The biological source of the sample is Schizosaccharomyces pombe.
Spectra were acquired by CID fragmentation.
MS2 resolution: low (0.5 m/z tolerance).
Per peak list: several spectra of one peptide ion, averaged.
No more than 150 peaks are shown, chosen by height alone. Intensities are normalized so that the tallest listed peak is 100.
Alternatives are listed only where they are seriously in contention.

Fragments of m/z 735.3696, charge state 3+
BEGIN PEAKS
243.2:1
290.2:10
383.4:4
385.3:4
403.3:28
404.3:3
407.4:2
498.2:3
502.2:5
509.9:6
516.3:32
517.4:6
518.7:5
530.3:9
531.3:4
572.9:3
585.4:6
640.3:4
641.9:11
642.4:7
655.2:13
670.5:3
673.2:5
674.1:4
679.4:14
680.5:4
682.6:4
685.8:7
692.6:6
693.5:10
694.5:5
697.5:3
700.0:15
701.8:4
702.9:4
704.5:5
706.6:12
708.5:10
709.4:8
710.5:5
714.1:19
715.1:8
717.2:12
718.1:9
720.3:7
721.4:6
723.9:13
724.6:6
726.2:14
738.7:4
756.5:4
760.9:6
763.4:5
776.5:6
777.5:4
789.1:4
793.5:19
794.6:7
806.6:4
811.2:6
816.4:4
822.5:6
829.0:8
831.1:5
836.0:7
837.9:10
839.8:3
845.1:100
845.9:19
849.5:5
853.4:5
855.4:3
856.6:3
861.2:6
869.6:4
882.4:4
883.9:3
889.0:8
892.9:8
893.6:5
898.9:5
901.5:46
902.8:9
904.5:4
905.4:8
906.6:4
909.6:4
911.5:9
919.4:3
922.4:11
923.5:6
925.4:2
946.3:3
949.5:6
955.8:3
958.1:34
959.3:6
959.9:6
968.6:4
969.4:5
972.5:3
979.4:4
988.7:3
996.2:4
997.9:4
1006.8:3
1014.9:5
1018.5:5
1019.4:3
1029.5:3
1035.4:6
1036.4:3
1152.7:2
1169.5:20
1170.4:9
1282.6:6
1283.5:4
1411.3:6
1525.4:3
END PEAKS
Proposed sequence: LGVLFYEM[Oxidation]AELENYLIDR [0.99]
Mods: oxidation on M8; Formula: C101H154N22O31S; Cleavages seen: 12 of 17; From protein: Probable sphingolipid long chain base-responsive protein pil1 (pil1, O74960); Taxon: Schizosaccharomyces pombe
Annotated peaks:
y2 +DR: 290.2
y3 +I: 403.3
y4 +L: 516.3
y5 +Y: 679.4
y6 +N: 793.5
y7 +E: 922.4
y12++: 756.5
y13++ +Y: 837.9
y14++ +F: 911.5
b4: 383.4
b5 +F: 530.3
b6 +Y: 693.5
b7 +E: 822.5
b8 +M[Oxidation]: 969.4
b10 +AE: 1169.5
b11 +L: 1282.6
b11++: 641.9
b12++ +E: 706.6
b14++ +NY: 845.1
b15++ +L: 901.5
b16++ +I: 958.1
y7-H2O: 904.5
y13-H2O++: 829.0
b15-H2O++ or b15-NH3++: 892.9
y3 13C: 404.3
y4 13C: 517.4
b5 13C: 531.3
y5 13C: 680.5
b6 13C: 694.5
y6 13C: 794.6
y7 13C: 923.5
b10 13C: 1170.4
b11 13C: 1283.5